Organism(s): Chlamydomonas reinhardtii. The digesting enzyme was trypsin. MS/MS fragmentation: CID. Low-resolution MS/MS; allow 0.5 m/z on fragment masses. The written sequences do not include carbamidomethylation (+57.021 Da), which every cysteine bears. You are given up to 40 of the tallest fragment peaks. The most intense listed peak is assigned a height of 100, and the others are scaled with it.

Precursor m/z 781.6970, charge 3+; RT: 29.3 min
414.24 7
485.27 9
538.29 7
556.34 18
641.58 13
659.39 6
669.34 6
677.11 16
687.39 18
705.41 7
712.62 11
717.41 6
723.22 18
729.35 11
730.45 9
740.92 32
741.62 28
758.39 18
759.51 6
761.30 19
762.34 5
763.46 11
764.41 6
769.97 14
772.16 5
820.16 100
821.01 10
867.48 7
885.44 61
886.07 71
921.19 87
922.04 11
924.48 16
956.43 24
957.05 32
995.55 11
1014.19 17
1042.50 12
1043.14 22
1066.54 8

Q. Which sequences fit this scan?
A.
#1 TGTGDAAMASGAASGAAAGHAEAAGGVR, 99%

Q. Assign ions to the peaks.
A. 820.16 y20++; 921.19 y22++; 885.44 y21++; 740.92 y18++; 956.43 y23++; 556.34 b7-H2O; 687.39 b8-H2O; 758.39 b9-H2O; 1014.19 y24++; 677.11 y16++; 924.48 y10; 641.58 y15++; 1042.50 y25++; 729.35 y26+++; 712.62 y17++; 995.55 y11; 485.27 b6-H2O; 1066.54 y12; 414.24 b5-H2O; 705.41 b8; 867.48 y9; 759.51 b9-H2O iso1; 659.39 y7